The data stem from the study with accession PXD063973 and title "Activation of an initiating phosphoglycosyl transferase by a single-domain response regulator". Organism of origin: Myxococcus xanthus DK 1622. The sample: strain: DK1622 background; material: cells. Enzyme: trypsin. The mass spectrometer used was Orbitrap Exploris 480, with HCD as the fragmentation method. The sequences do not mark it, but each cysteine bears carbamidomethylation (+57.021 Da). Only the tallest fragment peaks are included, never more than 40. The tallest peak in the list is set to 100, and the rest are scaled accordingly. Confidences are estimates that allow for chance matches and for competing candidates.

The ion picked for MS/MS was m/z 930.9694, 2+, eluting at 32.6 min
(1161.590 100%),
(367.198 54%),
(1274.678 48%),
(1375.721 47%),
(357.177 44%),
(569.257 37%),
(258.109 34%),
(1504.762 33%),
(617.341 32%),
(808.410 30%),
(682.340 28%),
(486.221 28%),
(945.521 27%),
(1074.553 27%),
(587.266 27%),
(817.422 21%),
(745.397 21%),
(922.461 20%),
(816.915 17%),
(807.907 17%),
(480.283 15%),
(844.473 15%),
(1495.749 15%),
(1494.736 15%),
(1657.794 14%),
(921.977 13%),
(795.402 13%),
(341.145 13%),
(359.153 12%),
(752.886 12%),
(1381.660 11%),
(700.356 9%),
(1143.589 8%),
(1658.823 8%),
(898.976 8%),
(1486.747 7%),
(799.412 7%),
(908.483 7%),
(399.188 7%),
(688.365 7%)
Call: DIQETLSETVQHIYGK, secure, 99%
PTMs: none
Chemical formula: C81H129N21O29
Theoretical neutral mass: 1859.9265 Da
Precursor error: -1.2 ppm
Matched intensity: 92%
Bond coverage: 13 of 15
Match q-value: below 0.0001
Protein's organism: Myxococcus xanthus
Residues whose order the peaks leave open: D1-I2, G15-K16
Peak annotations:
ion	m/z
internal QE	258.109
b3	357.177
y3	367.198
y4	480.283
b4	486.221
b5-H2O	569.257
b5	587.266
y5	617.341
b6-H2O	682.340
y12++	688.365
b6	700.356
y6	745.397
y13++	752.886
y14-H2O++	807.907
y14-NH3++	808.410
y14++	816.915
y14++ isotope	817.422
y7	844.473
precursor-H2O++	921.977
precursor-NH3++	922.461
y8	945.521
y9	1074.553
y10-H2O	1143.589
y10	1161.590
y11	1274.678
y12	1375.721
b12	1381.660
y13-H2O	1486.747
b13	1494.736
b13 isotope	1495.749
y13	1504.762
b14	1657.794